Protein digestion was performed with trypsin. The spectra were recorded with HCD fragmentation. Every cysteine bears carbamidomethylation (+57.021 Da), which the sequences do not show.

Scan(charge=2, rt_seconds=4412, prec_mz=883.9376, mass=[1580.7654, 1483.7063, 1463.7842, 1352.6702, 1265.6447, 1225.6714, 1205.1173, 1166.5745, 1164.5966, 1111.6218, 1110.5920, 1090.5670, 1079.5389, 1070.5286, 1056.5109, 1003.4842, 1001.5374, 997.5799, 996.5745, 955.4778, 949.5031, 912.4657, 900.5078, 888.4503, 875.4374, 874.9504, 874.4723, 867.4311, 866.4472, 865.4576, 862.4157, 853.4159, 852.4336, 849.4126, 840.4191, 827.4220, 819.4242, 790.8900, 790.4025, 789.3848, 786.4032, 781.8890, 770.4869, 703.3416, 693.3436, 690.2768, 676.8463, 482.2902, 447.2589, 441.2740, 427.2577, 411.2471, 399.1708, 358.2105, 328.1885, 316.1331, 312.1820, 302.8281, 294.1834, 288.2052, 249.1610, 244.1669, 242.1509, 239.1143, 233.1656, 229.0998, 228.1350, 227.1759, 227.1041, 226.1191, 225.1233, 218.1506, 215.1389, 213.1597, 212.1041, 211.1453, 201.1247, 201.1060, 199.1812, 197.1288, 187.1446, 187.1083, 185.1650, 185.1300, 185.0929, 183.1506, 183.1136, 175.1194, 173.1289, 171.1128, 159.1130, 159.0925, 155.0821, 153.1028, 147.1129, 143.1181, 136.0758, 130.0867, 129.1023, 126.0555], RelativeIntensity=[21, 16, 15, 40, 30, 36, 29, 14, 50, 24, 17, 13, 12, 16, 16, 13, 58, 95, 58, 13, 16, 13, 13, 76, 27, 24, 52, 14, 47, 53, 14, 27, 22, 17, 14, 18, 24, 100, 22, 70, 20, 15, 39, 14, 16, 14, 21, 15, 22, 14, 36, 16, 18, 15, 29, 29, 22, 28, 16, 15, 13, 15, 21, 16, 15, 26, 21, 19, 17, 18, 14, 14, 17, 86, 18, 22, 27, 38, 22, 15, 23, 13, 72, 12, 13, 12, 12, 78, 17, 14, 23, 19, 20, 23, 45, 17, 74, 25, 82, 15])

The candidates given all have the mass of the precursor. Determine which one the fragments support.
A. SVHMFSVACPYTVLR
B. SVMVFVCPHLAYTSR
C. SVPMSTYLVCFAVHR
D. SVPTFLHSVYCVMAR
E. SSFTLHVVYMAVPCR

(C)
b and y ions that find a matching peak: 6 for A, 5 for B, 16 for C, 6 for D and 2 for E.

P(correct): 99%
Matched peaks:
175.1194,y1
312.1820,y2
411.2471,y3
482.2902,y4
789.3848,y6
888.4503,y7
1001.5374,y8
1164.5966,y9
1265.6447,y10
1352.6702,y11
676.8463,y11++
1483.7063,y12
1580.7654,y13
790.8900,y13++
840.4191,y14++
187.1083,b2
781.8890,y13-H2O++
159.1130,a2
874.9504,precursor-H2O++
875.4374,precursor-NH3++
316.1331,internal PMS
136.0758,immonium Y